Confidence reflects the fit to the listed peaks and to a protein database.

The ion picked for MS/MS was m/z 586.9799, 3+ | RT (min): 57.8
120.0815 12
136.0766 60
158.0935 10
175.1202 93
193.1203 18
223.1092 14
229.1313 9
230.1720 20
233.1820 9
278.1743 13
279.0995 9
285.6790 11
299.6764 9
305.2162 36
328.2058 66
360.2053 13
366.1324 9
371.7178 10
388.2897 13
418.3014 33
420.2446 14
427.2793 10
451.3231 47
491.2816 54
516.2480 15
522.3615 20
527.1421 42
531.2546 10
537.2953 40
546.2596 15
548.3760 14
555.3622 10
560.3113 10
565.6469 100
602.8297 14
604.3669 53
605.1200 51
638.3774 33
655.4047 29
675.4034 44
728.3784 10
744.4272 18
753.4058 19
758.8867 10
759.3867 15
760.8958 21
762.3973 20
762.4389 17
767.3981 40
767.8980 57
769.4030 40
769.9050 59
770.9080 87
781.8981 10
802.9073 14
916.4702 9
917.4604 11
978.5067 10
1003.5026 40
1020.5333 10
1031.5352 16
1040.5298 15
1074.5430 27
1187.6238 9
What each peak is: 175.1202 (y1), 360.2053 (y5++), 491.2816 (b2), 604.3669 (b3), 675.4034 (b4), 762.4389 (b5), 1040.5298 (b7), 158.0935 (y1-NH3), 427.2793 (y3-NH3), 278.1743 (y4-NH3++), 655.4047 (y5-CH4SO), 328.2058 (y5-CH4SO++), 1020.5333 (y8-CH4SO), 744.4272 (b5-H2O), 565.6469 (prec-CH4SO+++), 366.1324 (int(SYD)), 136.0766 (immonium Y), 305.2162 (intact tag)
Match: [TMTpro]-GELASYDM[Oxidation]QLRR
Estimated confidence: secure
PTMs: a TMTpro tag on the N-terminus and oxidation on M8
Molecular formula: C68[13C]7H124N20[15N]2O24S
Calculated monoisotopic mass: 1757.9055 Da
Error: +7.0 ppm
Organism: Mus musculus
Neutral mass: 1757.918 Da
Residues the ladder does not order: G1-E2, Y6-D7, M8-R11

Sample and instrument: Material from Mus musculus was analysed. The study examines how protein solubility in mouse cerebellum changes with age, profiling soluble and insoluble (insolubilome) tissue fractions. Samples were pooled in one 18-plex TMT set, and each run is one basic pH reverse phase fraction of that pooled mix. The sample: run type: fraction series; material: cerebellum; fraction: 54. Peptides were produced with trypsin as the protease. Fragmentation by HCD; spectra measured on Orbitrap Exploris 480.